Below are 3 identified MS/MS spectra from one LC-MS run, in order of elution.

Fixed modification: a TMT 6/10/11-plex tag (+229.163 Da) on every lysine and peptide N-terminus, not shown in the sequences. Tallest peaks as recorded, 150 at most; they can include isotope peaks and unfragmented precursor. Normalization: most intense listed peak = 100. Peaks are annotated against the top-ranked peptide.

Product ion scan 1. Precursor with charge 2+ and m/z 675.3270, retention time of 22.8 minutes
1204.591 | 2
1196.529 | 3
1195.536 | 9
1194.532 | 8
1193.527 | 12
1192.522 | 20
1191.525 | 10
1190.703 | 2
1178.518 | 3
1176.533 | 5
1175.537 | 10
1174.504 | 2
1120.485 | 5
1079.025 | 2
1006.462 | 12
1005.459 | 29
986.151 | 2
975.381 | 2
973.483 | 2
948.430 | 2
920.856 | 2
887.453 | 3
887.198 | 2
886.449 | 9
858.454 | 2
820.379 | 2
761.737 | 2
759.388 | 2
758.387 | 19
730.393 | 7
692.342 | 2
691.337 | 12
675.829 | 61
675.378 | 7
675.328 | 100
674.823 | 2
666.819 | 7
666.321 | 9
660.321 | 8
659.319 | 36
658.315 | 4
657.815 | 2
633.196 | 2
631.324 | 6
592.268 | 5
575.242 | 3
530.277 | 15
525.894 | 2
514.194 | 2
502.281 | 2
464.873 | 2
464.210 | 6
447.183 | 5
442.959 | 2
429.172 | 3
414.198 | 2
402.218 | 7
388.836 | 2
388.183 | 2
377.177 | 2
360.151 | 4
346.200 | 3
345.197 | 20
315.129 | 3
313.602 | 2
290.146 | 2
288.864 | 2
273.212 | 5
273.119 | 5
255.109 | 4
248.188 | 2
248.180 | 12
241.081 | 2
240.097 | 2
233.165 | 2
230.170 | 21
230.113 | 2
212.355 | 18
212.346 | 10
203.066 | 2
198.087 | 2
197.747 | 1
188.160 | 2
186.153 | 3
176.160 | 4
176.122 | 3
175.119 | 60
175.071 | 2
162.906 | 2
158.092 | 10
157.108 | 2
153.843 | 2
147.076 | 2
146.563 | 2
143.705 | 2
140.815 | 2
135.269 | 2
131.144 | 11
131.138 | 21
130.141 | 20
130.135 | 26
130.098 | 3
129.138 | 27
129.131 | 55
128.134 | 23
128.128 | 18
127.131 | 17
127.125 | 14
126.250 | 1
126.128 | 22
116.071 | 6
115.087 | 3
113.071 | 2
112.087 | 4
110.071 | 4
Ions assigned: y1+ +R = 175.119; y2+ +D = 290.146; y3+ +S = 377.177; y4+ +S = 464.210; y5+ +Q = 592.268; y6+ +V = 691.337; y7+ +E = 820.379; y8+ +Q = 948.430; y9+ +G = 1005.459; b1+ +D = 345.197; b2+ +G = 402.218; b3+ +Q = 530.277; b4+ +E = 659.319; b5+ +V = 758.387; b6+ +Q = 886.449; b7+ +S = 973.483; b9+ +SD = 1175.537; y1-H2O+ = 157.108; y1-NH3+ = 158.092; y2-NH3+ = 273.119; y3-NH3+ = 360.151; y4-NH3+ = 447.183; y5-NH3+ = 575.242; a3+ = 502.281; a4+ = 631.324; a5+ = 730.393; a6+ = 858.454; precursor-H2O++ = 666.321; precursor++ = 675.328; int(SS-CO) = 147.076; int(SS) = 175.071; int(SD) = 203.066; int(GQE) = 315.129; int(GQEV) = 414.198; imm(R-NH3) = 112.087; tag ion = 230.170; reporter = 126.128; reporter = 127.125; reporter = 127.131; reporter = 128.128; reporter = 128.134; reporter = 129.131; reporter = 129.138; reporter = 130.135; reporter = 130.141; reporter = 131.138; reporter = 131.144; y1+ isotope = 176.122; b1+ isotope = 346.200; b4+ isotope = 660.321; precursor-H2O++ isotope = 666.819; precursor++ isotope = 675.829; y6+ isotope = 692.342; b5+ isotope = 759.388; b6+ isotope = 887.453; y9+ isotope = 1006.462; b9+ isotope = 1176.533
Top candidate: DGQEVQSSDR (almost certain)
Cleavages seen: 9 of 9

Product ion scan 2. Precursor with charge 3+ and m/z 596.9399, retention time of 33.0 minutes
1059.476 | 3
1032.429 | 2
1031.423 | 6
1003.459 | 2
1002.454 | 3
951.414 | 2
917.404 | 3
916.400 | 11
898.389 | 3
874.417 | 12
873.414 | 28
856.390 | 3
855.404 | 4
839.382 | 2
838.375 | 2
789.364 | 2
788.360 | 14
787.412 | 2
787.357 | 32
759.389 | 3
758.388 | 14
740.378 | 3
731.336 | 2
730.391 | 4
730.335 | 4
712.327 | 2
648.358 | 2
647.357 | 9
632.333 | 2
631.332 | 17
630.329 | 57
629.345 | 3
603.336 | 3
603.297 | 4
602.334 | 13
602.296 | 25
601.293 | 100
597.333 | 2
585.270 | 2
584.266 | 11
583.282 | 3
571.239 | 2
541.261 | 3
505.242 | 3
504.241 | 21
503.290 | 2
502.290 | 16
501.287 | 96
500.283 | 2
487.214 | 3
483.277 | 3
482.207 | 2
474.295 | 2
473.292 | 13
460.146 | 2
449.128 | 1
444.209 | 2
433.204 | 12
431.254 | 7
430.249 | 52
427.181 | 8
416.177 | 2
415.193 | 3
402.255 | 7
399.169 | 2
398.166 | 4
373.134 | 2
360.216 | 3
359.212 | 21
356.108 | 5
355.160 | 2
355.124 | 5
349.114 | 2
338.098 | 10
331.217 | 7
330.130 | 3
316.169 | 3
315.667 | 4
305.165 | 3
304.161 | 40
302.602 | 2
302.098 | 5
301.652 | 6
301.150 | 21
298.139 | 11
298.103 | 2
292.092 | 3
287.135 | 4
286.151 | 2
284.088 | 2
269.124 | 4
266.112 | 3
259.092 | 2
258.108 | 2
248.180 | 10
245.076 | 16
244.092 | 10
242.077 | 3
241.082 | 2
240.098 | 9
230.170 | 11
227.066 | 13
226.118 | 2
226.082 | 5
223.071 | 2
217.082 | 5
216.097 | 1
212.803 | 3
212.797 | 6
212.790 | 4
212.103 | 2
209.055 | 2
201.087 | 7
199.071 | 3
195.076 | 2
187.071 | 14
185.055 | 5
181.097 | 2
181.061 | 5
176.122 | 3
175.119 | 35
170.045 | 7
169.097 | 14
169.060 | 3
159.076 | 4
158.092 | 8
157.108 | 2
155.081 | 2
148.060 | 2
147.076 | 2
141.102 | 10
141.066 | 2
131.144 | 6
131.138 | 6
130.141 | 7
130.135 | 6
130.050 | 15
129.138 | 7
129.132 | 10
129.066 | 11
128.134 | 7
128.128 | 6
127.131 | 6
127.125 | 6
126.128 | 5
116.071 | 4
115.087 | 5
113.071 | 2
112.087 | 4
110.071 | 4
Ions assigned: y1+ +R = 175.119; y2+ +E = 304.161; y3+ +E = 433.204; y4+ +A = 504.241; y5+ +P = 601.293; y5++ = 301.150; y6+ +E = 730.335; y7+ +G = 787.357; y8+ +E = 916.400; y9+ +D = 1031.423; b1+ +E = 359.212; b2+ +A = 430.249; b3+ +A = 501.287; b4+ +E = 630.329; b5+ +Q = 758.388; b6+ +D = 873.414; b7+ +E = 1002.454; b8+ +G = 1059.476; y1-H2O+ = 157.108; y1-NH3+ = 158.092; y2-H2O+ = 286.151; y2-NH3+ = 287.135; y3-H2O+ = 415.193; y3-NH3+ = 416.177; y4-NH3+ = 487.214; y5-H2O+ = 583.282; y5-NH3+ = 584.266; y6-H2O+ = 712.327; y8-H2O+ = 898.389; y10-H2O++ = 571.239; b3-H2O+ = 483.277; b5-H2O+ = 740.378; b6-H2O+ = 855.404; b6-NH3+ = 856.390; a1+ = 331.217; a2+ = 402.255; a3+ = 473.292; a4+ = 602.334; a5+ = 730.391; int(PA-CO) = 141.102; int(EG-CO) = 159.076; int(EG-H2O) = 169.060; int(PA) = 169.097; int(EG) = 187.071; int(AE) = 201.087; int(QD-CO) = 216.097; int(DE-CO) = 217.082; int(DE-H2O) = 227.066; int(EQ-H2O) = 240.098; int(EE-H2O) = 241.082; int(QD) = 244.092; int(DE) = 245.076; int(EQ) = 258.108; int(EE) = 259.092; int(DEG-H2O) = 284.088; int(EPA) = 298.139; int(DEG) = 302.098; int(AEE) = 330.130; int(EQD-H2O) = 355.124; int(GEPA) = 355.160; int(EQD) = 373.134; int(EPAE) = 427.181; imm(R-NH3) = 112.087; tag ion = 230.170; reporter = 126.128; reporter = 127.125; reporter = 127.131; reporter = 128.128; reporter = 128.134; reporter = 129.132; reporter = 129.138; reporter = 130.135; reporter = 130.141; reporter = 131.138; reporter = 131.144; y1+ isotope = 176.122; y5++ isotope = 301.652; y2+ isotope = 305.165; b1+ isotope = 360.216; b2+ isotope = 431.254; a3+ isotope = 474.295; b3+ isotope = 502.290; b3+ 2nd isotope = 503.290; y4+ isotope = 505.242; y5-NH3+ isotope = 585.270; y5+ isotope = 602.296; y5+ 2nd isotope = 603.297; a4+ isotope = 603.336; b4+ isotope = 631.332; b4+ 2nd isotope = 632.333; y6+ isotope = 731.336; b5+ isotope = 759.389; y7+ isotope = 788.360; y7+ 2nd isotope = 789.364; b6+ isotope = 874.417; y8+ isotope = 917.404; b7+ isotope = 1003.459; y9+ isotope = 1032.429
Top candidate: EAAEQDEGEPAEER (almost certain)
Cleavages seen: 13 of 13

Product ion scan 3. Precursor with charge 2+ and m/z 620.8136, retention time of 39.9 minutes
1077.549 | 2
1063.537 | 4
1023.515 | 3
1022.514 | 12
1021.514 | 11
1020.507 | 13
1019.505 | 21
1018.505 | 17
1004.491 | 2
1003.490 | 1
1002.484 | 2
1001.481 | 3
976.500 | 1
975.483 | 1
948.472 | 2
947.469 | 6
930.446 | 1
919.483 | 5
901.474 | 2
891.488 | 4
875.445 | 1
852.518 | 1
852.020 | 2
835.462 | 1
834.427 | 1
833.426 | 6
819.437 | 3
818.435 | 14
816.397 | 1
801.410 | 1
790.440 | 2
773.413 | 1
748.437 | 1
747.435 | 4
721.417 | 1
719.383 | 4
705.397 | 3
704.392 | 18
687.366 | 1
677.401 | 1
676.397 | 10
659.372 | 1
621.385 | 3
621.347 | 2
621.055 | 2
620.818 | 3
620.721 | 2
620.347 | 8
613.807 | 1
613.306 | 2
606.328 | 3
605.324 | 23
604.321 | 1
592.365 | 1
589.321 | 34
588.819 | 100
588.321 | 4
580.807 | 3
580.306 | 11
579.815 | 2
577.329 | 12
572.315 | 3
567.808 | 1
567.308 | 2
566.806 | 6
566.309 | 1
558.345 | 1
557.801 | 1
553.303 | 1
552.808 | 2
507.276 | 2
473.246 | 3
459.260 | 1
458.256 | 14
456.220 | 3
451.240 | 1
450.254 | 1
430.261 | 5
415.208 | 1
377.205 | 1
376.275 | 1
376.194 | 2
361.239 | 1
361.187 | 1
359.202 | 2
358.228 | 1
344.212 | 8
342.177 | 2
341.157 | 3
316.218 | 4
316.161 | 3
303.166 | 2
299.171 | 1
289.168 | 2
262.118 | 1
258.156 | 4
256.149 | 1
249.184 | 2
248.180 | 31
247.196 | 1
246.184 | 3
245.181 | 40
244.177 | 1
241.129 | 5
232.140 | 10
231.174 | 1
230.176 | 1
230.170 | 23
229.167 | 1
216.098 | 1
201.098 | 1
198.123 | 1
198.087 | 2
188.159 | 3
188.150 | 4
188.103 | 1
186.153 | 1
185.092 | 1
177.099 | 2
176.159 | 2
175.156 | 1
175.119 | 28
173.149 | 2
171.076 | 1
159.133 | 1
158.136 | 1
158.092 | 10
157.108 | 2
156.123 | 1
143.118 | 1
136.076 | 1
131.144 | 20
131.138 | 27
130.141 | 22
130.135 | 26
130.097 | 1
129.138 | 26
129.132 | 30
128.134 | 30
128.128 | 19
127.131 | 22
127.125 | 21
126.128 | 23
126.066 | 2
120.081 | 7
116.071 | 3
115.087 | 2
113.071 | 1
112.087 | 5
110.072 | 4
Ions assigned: y1+ +R = 175.119; b1+ +N = 344.212; b2+ +N = 458.256; b3+ +F = 605.324; b4+ +V = 704.392; b5+ +N = 818.435; b6+ +T = 919.483; y1-H2O+ = 157.108; y1-NH3+ = 158.092; y2-CH4SO+ = 258.156; y3-CH4SO+ = 359.202; y4-CH4SO+ = 473.246; y5-CH4SO+ = 572.315; y6-CH4SO+ = 719.383; y7-CH4SO+ = 833.426; b4-NH3+ = 687.366; b5-NH3+ = 801.410; b6-H2O+ = 901.474; a1+ = 316.218; a2+ = 430.261; a3+ = 577.329; a4+ = 676.397; a5+ = 790.440; a6+ = 891.488; precursor-CH4SO++ = 588.819; precursor++ = 620.818; int(NFV) = 361.187; imm(R-NH3) = 112.087; imm(F) = 120.081; tag ion = 230.170; reporter = 126.128; reporter = 127.125; reporter = 127.131; reporter = 128.128; reporter = 128.134; reporter = 129.132; reporter = 129.138; reporter = 130.135; reporter = 130.141; reporter = 131.138; reporter = 131.144; tag ion isotope = 231.174; b2+ isotope = 459.260; precursor-CH4SO++ isotope = 589.321; b3+ isotope = 606.328; a4+ isotope = 677.401; b4+ isotope = 705.397; b5+ isotope = 819.437; y7-CH4SO+ isotope = 834.427
Top candidate: NNFVNTM[+15.9949]R (almost certain)
Cleavages seen: 7 of 7

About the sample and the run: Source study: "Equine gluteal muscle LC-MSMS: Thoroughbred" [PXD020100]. The sample is from Equus caballus. The study asks which muscle proteins and pathways underlie susceptibility to recurrent exertional rhabdomyolysis in Thoroughbred racehorses. Gluteus medius biopsies from race-trained mares taken after exercise were compared between healthy controls and RER-susceptible horses (between episodes) by TMT-labelled quantitative proteomics; dantrolene-treated susceptible horses were studied by RNA-seq. The single deposited run is a merged TMT11 multiplex containing all samples. Snap-frozen gluteus medius lysed in RIPA with protease inhibitors, FASP trypsin digestion, TMT11 labelling, fractionation, 125 min PepMap RSLC nanoLC, Q Exactive HF-X, top-20 HCD (120k MS1, 45k MS2). Sample conditions: strain: Thoroughbred; material: gluteus medius muscle; mixed groups: 5 RER-susceptible and 5 control horses in one TMT11 multiplex. Digestion was done with trypsin.